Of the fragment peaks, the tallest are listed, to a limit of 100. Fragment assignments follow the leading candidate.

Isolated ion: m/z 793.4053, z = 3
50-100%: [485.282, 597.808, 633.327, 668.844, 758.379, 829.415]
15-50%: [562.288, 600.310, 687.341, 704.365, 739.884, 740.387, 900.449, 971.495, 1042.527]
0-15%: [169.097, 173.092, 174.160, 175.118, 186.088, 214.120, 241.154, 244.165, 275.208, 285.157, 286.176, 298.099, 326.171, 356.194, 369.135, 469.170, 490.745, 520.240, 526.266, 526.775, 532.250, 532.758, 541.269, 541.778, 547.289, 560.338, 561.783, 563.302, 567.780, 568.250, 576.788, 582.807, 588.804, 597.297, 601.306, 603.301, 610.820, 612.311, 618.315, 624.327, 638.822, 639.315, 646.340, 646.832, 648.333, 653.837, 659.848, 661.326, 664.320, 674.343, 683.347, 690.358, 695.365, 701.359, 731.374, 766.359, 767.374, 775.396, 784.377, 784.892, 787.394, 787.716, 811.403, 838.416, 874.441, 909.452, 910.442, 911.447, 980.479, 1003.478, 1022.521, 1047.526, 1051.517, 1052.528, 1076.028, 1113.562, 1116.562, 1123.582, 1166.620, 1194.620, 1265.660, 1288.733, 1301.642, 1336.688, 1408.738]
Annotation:
- 175.118: y1
- 485.282: y5
- 600.310: y6
- 687.341: y7
- 758.379: y8
- 829.415: y9
- 900.449: y10
- 971.495: y11
- 1042.527: y12
- 1113.562: y13
- 173.092: b2
- 286.176: b3
- 1052.528: b10
- 526.775: b10++
- 1123.582: b11
- 562.288: b11++
- 1194.620: b12
- 597.808: b12++
- 1265.660: b13
- 633.327: b13++
- 1336.688: b14
- 668.844: b14++
- 704.365: b15++
- 739.884: b16++
- 775.396: b17++
- 811.403: y9-H2O
- 690.358: y17-H2O++
- 588.804: b12-H2O++
- 624.327: b13-H2O++
- 659.848: b14-H2O++
- 695.365: b15-H2O++
- 731.374: b16-NH3++
- 1022.521: b23-H2O++
- 1166.620: a12
- 787.394: precursor-H2O+++
- 169.097: internal-PA
- 214.120: internal-AAA
- 285.157: internal-AAAA
- 326.171: internal-LPD
- 740.387: b16++ isotope
Leading candidate: TALPDRPETAAAAAAAAAASDPAAAR, confident
Elemental formula: C99H164N32O36 | Calculated mass: 2377.1986 Da | Mass error: -1.9 ppm | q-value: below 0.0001 | Order not shown by the fragments: T1-A2, P4-A10, P22-A25

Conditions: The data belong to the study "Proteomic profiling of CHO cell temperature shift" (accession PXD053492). Species of origin: Cricetulus griseus. Experimental condition: strain: CHO-K1 (monoclonal antibody producing); material: cells; medium: SFM-II; treatment: 37 °C (no shift). Cleaved with trypsin. Instrument: Orbitrap Eclipse, HCD.